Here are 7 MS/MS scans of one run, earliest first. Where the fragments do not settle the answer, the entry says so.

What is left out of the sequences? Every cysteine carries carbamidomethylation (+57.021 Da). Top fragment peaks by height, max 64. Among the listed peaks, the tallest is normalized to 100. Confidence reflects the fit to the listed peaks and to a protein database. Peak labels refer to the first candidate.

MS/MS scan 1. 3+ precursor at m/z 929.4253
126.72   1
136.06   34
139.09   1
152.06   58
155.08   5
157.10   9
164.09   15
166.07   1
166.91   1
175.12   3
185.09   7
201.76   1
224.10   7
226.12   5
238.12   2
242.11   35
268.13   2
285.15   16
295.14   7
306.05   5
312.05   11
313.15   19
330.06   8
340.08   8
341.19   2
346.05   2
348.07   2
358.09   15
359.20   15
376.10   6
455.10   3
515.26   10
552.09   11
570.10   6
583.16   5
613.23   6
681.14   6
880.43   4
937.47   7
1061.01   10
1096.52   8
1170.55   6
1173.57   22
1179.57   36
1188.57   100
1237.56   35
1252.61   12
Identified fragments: 175.12 y1, 359.20 y3, 613.23 y5, 185.09 b2, 242.11 b3, 313.15 b4, 341.19 y3-H2O, 515.26 y5-H3PO4, 937.47 y9-H3PO4, 1061.01 y21-H3PO4 2+, 1096.52 y22-H3PO4 2+, 1188.57 y24-H3PO4 2+, 1252.61 y26-H3PO4 2+, 224.10 b3-H2O, 295.14 b4-H2O, 157.10 a2, 285.15 a4, 155.08 internal PG, 226.12 internal PGA
Interpretation: SPGAPSAGEAEARPSPSTTPLPDSS(ph)PSR 0.70 / SPGAPSAGEAEARPSPSTTPLPDS(ph)SPSR 0.10
Positional isomers that this scan does not fully resolve.
Protein match: NHS-like protein 1 (NHSL1, Q5SYE7)

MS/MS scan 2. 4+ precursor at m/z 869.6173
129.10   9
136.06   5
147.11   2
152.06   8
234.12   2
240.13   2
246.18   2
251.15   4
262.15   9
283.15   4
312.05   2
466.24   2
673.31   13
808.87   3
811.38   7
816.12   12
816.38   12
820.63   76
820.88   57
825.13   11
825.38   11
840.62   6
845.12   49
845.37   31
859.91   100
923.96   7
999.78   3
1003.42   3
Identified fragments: 262.15 y2, 466.24 y8 2+, 673.31 y12 2+, 811.38 y14 2+, 859.91 y15 2+, 923.96 y16 2+, 283.15 b3-H3PO4, 845.12 precursor-H3PO4 4+, 845.37 precursor-H3PO4 4+ 13C
Interpretation: GS(ph)RPMSMYETGS(ph)GQKPYLPMGEASRPEESR 0.15 / GS(ph)RPMS(ph)MYETGSGQKPYLPMGEASRPEESR 0.10 / GS(ph)RPMSMY(ph)ETGSGQKPYLPMGEASRPEESR 0.10 / GS(ph)RPMSMYET(ph)GSGQKPYLPMGEASRPEESR 0.10
Positional isomers that this scan does not fully resolve.

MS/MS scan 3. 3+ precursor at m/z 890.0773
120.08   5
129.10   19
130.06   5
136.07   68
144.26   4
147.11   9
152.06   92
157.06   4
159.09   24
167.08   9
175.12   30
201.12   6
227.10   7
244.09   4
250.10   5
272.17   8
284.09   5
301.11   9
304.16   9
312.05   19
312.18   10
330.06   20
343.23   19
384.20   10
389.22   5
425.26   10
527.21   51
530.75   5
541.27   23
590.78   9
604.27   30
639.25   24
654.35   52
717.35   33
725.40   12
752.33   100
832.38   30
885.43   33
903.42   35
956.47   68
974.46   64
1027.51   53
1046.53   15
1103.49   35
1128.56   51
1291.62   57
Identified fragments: 175.12 y1, 312.18 y2, 425.26 y3, 725.40 y6, 885.43 y7, 956.47 y8, 1027.51 y9, 1128.56 y10, 1291.62 y11, 639.25 b5, 752.33 b6, 120.08 b2-NH3 2+, 541.27 b5-H3PO4, 654.35 b6-H3PO4, 590.78 b11-H3PO4 2+, 227.10 internal PE, 244.09 internal QD, 301.11 internal GQD, 527.21 internal PEGQD
Interpretation: RVS(ph)TDLPEGQDVYTAACNSVIHR 0.65 / RVST(ph)DLPEGQDVYTAACNSVIHR 0.35
Positional isomers that this scan does not fully resolve.
Protein match: Probable E3 ubiquitin-protein ligase HERC1 (HERC1, Q15751)

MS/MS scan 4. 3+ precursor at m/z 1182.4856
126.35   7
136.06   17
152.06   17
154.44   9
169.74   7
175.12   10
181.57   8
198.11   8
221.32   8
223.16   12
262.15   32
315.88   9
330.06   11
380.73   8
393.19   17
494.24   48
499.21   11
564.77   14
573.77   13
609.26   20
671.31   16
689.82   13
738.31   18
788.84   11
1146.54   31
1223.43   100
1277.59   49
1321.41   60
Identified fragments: 175.12 y1, 262.15 y2, 393.19 y3, 494.24 y4, 609.26 y5, 738.31 y6, 1321.41 y11, 671.31 b6, 1146.54 b11, 573.77 b11 2+, 1277.59 b12, 689.82 b13 2+, 1223.43 y11-H3PO4, 564.77 b11-H2O 2+, 788.84 b15-H2O 2+, 223.16 a2
Interpretation: HLAGYESSSTLMTSELESTSLGDS(ph)DEEDTMSR 0.90
Backbone bonds with an ion: 11 of 31
Protein match: Segment polarity protein dishevelled homolog DVL-2 (DVL2, O14641)
Residues whose order the peaks leave open: H1-E6, S7-L11, S14-L21, G22-E26

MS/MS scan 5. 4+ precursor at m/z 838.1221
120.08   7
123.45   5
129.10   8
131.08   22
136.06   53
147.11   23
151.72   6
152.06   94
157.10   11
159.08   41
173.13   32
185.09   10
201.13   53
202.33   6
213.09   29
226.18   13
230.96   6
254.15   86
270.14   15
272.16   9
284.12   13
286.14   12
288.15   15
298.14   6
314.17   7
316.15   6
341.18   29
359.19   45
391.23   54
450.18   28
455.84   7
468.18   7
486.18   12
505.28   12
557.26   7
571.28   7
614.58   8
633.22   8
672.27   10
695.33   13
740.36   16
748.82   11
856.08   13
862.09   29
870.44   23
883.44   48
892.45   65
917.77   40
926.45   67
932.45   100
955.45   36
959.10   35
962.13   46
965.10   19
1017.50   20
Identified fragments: 147.11 y1, 391.23 y3, 505.28 y4, 159.08 b2, 272.16 b3, 359.19 b4, 129.10 y1-H2O, 740.36 y13-H3PO4 2+, 254.15 b3-H2O, 341.18 b4-H2O, 131.08 a2, 270.14 internal SLS-H2O, 284.12 internal PDA, 286.14 internal TPS, 288.15 internal SLS, 486.18 internal PDASD, 120.08 imm F
Interpretation: ASLSPDASDFEHITAETPSRPLS(ph)S(ph)TSNPFK 0.10 / ASLSPDASDFEHITAETPSRPLS(ph)STS(ph)NPFK 0.10 / ASLSPDASDFEHITAETPSRPLSS(ph)TS(ph)NPFK 0.10 / ASLSPDASDFEHITAETPS(ph)RPLS(ph)STSNPFK 0.10
Positional isomers that this scan does not fully resolve.

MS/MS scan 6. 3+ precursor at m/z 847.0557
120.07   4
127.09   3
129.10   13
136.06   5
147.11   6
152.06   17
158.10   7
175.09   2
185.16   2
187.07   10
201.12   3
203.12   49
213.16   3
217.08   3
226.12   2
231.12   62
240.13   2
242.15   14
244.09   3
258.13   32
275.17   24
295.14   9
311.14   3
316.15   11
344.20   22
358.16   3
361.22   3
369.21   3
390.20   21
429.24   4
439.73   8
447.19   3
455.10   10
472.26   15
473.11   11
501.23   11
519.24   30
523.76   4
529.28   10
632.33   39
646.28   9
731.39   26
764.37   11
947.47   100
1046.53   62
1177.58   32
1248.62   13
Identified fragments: 147.11 y1, 275.17 y2, 390.20 y3, 519.24 y4, 632.33 y5, 731.39 y6, 947.47 y8, 1046.53 y9, 1177.58 y10, 1248.62 y11, 231.12 b2, 344.20 b3, 472.26 b4, 529.28 b5, 129.10 y1-H2O, 501.23 y4-H2O, 203.12 a2, 185.16 internal VI-CO, 187.07 internal GE, 201.12 internal VT, 213.16 internal VI, 217.08 internal TD, 226.12 internal PQ, 242.15 internal IQ, 244.09 internal DQ, 316.15 internal VTD, 358.16 internal LED, 429.24 internal TDVL, 447.19 internal MVTD
Interpretation: MVIQGPSS(ph)PQGEAMVTDVLEDQK 0.75 / MVIQGPS(ph)SPQGEAMVTDVLEDQK 0.25
Positional isomers that this scan does not fully resolve.
Protein match: TP53-binding protein 1 (TP53BP1, Q12888)

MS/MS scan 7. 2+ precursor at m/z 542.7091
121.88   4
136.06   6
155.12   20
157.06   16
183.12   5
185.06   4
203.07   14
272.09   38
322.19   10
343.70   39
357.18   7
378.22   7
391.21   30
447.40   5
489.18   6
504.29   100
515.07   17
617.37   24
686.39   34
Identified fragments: 322.19 y2, 489.18 y3, 203.07 b2, 391.21 y3-H3PO4, 504.29 y4-H3PO4, 617.37 y5-H3PO4, 185.06 b2-H2O, 272.09 b3-H3PO4
Interpretation: SDS(ph)LLS(ph)FR 0.70 / S(ph)DSLLS(ph)FR 0.25
Positional isomers that this scan does not fully resolve.
Protein match: Cdc42 effector protein 1 (CDC42EP1, Q00587)

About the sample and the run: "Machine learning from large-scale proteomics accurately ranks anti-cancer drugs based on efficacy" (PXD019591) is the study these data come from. Taxon: Homo sapiens. Recorded for this sample: material: cancer cell line. Digest: trypsin. Instrument of acquisition: Q Exactive Plus.